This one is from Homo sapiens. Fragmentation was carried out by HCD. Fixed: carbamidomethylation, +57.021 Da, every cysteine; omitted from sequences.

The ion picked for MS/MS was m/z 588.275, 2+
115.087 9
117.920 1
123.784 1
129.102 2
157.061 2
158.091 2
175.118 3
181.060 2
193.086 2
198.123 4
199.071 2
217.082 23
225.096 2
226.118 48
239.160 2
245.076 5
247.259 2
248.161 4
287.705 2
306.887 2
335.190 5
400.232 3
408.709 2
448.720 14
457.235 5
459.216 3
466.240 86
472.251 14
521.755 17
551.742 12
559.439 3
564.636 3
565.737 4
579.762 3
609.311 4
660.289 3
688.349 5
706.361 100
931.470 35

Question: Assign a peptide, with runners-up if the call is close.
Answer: DEPQPHHSTK (firm)

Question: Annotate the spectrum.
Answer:
129.102 y1-H2O
198.123 internal PQ-CO
217.082 a2
225.096 internal HS
226.118 internal PQ
245.076 b2
248.161 y2
335.190 y3
408.709 y7-H2O²⁺
457.235 y8-H2O²⁺
466.240 y8²⁺
472.251 y4
521.755 y9-H2O²⁺
579.762 prec-NH3²⁺
609.311 y5
688.349 y6-H2O
706.361 y6
931.470 y8

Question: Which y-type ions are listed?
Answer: y2, y3, y4, y5, y6 and y8.